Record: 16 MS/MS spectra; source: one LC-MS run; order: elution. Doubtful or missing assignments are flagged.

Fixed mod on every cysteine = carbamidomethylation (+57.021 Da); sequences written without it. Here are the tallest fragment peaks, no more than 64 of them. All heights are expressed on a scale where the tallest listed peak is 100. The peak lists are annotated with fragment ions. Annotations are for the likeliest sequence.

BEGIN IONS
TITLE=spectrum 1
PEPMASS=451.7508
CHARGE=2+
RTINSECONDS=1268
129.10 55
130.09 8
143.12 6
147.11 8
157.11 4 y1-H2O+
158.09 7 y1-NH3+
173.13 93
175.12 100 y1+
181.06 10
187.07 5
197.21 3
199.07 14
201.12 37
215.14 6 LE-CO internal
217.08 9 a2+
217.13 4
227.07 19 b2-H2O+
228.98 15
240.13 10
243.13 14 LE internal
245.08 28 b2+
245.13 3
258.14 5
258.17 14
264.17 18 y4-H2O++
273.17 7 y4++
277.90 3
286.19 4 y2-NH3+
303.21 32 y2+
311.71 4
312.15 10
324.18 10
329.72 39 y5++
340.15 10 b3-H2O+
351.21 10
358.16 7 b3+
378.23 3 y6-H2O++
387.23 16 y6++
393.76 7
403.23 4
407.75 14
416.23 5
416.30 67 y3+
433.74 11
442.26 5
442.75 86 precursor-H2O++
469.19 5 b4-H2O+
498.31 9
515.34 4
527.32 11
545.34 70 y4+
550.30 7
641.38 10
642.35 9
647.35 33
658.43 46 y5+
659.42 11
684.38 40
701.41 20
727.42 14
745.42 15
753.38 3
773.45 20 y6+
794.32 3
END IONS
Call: EDLELKR (95%)
Mass error: +0.2 ppm
Cleavages seen: 6 of 6
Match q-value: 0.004
Measured neutral mass: 901.487 Da
Stretches of unproven order: none

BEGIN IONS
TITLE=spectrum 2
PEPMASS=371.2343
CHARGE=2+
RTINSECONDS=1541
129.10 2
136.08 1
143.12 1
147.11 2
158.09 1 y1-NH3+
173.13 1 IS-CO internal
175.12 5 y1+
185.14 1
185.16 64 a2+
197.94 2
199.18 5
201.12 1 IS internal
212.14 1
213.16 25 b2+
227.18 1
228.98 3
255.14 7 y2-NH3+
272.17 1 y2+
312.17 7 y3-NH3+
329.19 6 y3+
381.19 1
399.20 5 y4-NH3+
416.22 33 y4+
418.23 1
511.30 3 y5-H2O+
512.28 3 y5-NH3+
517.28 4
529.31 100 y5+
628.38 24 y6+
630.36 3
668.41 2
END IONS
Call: IVISGPR (95%)
Mass error: -0.6 ppm
Cleavages seen: 6 of 6
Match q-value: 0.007
Measured neutral mass: 740.454 Da
Stretches of unproven order: none

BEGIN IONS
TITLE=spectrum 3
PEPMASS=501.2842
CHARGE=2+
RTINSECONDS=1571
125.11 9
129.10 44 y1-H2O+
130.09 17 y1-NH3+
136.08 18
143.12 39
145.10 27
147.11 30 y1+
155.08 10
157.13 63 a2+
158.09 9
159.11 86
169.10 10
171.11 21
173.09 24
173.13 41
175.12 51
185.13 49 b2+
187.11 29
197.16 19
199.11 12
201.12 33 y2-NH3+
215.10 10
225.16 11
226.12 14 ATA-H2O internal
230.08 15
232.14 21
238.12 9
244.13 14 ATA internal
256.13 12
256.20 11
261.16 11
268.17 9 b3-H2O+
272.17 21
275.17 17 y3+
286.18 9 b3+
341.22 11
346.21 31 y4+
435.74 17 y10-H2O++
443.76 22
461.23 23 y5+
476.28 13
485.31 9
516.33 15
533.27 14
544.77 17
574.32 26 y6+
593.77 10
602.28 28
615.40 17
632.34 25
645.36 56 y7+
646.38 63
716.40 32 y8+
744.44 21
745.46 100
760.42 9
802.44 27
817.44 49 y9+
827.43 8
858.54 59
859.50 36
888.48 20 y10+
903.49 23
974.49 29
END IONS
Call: LATAAIDAGAK (99%)
Mass error: -1.5 ppm
Cleavages seen: 9 of 10
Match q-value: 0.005
Measured neutral mass: 1000.554 Da
Stretches of unproven order: G9-A10

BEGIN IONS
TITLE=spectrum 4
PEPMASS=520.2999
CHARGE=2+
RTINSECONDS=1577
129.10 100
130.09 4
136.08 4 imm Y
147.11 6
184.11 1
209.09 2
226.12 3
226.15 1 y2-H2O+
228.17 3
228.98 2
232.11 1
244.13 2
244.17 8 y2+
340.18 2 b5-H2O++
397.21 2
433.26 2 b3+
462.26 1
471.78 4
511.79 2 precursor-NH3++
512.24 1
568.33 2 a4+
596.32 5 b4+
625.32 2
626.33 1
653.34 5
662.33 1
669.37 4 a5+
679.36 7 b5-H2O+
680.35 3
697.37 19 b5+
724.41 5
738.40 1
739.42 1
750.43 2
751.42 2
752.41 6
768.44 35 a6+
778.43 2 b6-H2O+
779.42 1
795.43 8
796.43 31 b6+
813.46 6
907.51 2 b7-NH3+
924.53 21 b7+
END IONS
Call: RLYYTVKP (90%)
Mass error: -0.9 ppm
Cleavages seen: 5 of 7
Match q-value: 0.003
Measured neutral mass: 1038.585 Da
Stretches of unproven order: R1-Y3

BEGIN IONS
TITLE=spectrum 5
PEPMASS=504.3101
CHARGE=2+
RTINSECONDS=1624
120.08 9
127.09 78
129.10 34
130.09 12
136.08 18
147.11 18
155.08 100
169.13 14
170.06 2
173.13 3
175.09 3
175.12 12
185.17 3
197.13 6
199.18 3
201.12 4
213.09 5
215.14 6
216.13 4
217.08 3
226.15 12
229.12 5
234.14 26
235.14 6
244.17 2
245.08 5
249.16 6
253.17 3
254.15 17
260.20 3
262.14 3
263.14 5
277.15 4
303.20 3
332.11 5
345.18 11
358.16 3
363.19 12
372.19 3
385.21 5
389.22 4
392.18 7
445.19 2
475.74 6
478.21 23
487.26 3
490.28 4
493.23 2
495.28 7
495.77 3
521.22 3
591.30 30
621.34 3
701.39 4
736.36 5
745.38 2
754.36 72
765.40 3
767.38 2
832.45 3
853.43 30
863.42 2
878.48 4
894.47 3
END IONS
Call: no peptide assigned
Measured neutral mass: 1006.606 Da

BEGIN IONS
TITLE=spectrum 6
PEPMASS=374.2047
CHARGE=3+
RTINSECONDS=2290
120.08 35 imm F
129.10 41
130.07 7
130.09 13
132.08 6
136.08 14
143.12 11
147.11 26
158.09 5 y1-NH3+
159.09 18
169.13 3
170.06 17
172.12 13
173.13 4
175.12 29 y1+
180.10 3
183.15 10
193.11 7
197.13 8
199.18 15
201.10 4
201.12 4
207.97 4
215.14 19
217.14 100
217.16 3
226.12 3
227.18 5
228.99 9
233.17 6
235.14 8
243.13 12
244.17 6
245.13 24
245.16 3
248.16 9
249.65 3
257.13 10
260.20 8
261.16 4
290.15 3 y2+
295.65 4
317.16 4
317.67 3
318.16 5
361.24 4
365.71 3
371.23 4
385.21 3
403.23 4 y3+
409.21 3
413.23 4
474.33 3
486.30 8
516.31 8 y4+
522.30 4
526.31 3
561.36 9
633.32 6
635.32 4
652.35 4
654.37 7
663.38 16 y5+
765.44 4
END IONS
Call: VDDKFLLDR (90%)
Mass error: -0.1 ppm
Cleavages seen: 5 of 8
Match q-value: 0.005
Measured neutral mass: 1119.592 Da
Stretches of unproven order: V1-K4

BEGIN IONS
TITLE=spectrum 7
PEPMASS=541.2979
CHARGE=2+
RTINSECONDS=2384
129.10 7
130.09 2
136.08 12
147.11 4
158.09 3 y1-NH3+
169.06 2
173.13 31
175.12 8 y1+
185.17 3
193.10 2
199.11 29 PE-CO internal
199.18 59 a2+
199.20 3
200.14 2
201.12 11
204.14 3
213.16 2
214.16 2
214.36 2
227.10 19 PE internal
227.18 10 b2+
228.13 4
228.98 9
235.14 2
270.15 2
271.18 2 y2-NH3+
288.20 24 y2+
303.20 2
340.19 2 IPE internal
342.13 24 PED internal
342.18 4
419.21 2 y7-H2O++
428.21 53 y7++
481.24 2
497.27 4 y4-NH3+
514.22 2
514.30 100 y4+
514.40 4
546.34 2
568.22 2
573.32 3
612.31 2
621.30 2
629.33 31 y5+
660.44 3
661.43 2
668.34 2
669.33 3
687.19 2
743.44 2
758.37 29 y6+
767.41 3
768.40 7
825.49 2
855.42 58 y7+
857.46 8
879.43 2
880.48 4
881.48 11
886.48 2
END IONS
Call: LIPEDPELR (95%)
Mass error: -0.3 ppm
Cleavages seen: 6 of 8
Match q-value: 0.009
Measured neutral mass: 1080.581 Da
Stretches of unproven order: P6-E7

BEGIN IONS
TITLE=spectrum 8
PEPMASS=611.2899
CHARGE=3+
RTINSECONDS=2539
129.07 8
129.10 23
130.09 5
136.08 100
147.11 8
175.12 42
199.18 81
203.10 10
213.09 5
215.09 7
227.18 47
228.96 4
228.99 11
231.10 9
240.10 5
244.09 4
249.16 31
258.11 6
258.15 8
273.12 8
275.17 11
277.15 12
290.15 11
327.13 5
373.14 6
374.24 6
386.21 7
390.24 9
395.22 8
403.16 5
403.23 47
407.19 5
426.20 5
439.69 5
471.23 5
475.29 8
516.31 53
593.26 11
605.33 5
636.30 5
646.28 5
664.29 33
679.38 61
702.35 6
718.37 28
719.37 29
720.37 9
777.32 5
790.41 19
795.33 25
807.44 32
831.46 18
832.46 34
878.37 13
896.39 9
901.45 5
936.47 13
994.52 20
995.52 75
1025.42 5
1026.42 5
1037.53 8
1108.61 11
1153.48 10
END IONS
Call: no confident match
Measured neutral mass: 1830.848 Da
Several fragments fit a peptide of similar m/z: LLYLNETVQK (2+, m/z 610.85): y1+ 147.11, b2+ 227.18, y2+ 275.17, y3+ 374.24, b3+ 390.24, y4+ 475.29, y6+ 718.37, y7+ 831.46, y8+ 994.52

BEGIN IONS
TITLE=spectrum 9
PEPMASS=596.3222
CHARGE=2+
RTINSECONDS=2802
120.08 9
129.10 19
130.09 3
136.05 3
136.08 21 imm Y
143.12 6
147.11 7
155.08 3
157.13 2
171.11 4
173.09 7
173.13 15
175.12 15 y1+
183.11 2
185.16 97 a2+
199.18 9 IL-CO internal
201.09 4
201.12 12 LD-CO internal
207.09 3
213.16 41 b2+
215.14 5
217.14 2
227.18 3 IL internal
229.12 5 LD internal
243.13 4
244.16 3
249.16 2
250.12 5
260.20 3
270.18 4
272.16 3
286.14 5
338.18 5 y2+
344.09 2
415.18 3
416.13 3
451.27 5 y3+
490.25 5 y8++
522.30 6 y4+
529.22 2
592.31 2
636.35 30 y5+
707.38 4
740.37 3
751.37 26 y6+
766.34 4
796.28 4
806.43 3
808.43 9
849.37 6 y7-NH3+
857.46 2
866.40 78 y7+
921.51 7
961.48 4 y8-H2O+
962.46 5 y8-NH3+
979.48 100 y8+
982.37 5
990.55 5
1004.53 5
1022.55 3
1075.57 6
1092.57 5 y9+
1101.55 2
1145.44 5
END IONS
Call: VILDDNALYR (99%)
Mass error: +0.3 ppm
Cleavages seen: 9 of 9
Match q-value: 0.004
Measured neutral mass: 1190.630 Da
Stretches of unproven order: none

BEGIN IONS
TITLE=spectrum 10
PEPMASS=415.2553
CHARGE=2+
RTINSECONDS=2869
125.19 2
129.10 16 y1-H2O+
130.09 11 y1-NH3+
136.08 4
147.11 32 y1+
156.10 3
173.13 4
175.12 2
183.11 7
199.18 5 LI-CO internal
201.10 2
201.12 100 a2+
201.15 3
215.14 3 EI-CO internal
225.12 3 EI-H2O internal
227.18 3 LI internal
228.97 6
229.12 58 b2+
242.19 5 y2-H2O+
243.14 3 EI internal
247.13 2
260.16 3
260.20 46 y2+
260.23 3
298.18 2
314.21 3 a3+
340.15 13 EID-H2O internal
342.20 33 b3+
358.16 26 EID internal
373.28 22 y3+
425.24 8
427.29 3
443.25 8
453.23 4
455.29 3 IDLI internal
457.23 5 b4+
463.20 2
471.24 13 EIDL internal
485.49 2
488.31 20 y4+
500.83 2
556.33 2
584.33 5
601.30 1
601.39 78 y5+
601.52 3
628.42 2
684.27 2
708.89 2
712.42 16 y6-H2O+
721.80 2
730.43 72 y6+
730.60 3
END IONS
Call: VEIDLIK (90%)
Mass error: +0.5 ppm
Cleavages seen: 6 of 6
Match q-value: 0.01
Measured neutral mass: 828.496 Da
Stretches of unproven order: none

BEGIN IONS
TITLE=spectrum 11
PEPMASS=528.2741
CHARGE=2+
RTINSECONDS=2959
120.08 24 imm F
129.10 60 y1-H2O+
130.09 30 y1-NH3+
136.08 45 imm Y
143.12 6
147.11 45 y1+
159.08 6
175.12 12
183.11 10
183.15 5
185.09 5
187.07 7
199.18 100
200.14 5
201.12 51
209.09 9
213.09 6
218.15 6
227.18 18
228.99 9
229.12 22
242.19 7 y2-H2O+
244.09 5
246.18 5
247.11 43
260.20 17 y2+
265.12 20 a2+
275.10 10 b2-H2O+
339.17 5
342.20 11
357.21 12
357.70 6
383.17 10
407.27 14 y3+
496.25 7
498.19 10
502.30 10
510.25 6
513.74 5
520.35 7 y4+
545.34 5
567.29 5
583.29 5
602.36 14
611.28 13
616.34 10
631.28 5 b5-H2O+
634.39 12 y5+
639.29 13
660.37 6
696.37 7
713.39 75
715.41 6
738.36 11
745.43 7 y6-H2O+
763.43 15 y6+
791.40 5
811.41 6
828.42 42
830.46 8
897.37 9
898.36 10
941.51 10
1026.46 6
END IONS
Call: EYENLFLK (98%)
Mass error: +0.1 ppm
Cleavages seen: 6 of 7
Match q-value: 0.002
Measured neutral mass: 1054.534 Da
Stretches of unproven order: E1-Y2

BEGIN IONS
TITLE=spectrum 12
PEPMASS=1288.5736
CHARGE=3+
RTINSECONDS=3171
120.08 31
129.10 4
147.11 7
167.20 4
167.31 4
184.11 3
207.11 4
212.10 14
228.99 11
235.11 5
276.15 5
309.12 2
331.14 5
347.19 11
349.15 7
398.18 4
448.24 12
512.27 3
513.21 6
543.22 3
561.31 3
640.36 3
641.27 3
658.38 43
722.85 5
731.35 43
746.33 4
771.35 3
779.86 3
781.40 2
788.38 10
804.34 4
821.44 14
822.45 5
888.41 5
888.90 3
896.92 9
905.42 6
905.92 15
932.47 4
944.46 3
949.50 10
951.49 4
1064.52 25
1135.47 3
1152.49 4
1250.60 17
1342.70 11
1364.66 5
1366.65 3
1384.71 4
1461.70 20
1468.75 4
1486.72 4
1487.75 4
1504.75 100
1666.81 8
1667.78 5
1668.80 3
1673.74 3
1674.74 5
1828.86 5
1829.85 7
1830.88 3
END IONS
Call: unidentified
Measured neutral mass: 3862.699 Da

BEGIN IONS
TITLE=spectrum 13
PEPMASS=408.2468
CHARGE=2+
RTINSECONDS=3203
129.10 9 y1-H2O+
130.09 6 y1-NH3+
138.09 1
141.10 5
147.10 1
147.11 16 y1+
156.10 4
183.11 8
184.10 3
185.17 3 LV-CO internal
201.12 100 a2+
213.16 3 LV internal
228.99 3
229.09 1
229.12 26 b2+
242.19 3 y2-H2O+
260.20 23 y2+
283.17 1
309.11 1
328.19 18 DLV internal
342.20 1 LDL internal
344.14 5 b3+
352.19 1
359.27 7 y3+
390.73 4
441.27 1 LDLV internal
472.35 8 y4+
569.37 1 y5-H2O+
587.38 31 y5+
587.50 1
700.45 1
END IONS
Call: DLDLVLK (95%)
Mass error: -1.2 ppm
Cleavages seen: 5 of 6
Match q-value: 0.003
Measured neutral mass: 814.479 Da
Stretches of unproven order: D1-L2

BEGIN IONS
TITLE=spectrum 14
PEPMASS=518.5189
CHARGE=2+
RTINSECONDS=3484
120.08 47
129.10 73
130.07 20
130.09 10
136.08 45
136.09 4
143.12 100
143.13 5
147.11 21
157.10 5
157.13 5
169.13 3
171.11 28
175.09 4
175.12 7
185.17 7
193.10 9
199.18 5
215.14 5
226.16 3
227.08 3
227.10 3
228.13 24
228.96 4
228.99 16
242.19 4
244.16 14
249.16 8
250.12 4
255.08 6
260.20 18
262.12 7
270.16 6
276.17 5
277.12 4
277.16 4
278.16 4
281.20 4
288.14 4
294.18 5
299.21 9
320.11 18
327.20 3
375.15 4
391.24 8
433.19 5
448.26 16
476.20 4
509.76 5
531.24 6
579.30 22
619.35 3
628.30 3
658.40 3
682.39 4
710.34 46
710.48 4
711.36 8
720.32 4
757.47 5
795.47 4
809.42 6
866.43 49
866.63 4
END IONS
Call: none found
Measured neutral mass: 1035.023 Da
Several fragments fit a peptide of similar m/z: GLGVMMGMLK (2+, m/z 518.77): y1+ 147.11, b2+ 171.11, b3+ 228.13, y2+ 260.20, b4+ 327.20, y3+ 391.24, y4+ 448.26, y5+ 579.30, y6+ 710.34, y8+ 866.43

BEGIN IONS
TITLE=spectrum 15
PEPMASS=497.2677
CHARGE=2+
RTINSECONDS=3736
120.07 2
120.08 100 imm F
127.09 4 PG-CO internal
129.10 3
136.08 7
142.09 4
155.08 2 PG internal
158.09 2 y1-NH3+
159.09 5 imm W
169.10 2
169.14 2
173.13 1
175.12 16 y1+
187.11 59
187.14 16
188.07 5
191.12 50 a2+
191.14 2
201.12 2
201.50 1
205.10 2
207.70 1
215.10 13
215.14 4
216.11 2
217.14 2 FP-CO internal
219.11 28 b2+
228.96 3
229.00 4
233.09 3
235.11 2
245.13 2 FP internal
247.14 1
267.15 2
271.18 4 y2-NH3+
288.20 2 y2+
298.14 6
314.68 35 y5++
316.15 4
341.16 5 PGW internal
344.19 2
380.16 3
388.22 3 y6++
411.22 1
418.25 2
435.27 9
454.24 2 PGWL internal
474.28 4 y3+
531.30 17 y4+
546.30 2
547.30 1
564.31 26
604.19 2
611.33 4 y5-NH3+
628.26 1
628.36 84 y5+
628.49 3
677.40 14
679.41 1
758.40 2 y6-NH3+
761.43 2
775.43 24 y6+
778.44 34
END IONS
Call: AFFPGWLR (95%)
Mass error: -2.4 ppm
Cleavages seen: 6 of 7
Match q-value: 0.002
Measured neutral mass: 992.521 Da
Stretches of unproven order: A1-F2

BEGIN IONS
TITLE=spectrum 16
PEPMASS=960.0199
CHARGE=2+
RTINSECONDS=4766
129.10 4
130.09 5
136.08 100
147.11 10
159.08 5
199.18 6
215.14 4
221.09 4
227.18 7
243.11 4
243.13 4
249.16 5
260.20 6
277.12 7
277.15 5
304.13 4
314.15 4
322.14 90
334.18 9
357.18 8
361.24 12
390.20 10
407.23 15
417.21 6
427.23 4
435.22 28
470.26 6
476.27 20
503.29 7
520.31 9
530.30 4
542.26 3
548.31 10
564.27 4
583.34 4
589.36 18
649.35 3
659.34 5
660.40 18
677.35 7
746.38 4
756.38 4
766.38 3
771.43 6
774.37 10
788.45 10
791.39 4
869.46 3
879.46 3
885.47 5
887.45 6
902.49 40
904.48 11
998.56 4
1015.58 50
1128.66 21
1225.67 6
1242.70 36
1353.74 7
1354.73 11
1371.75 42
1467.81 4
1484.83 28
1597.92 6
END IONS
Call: no reliable match
Measured neutral mass: 1918.025 Da

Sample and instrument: Protease for the digest: trypsin. Acquisition: HCD on Orbitrap Exploris 480.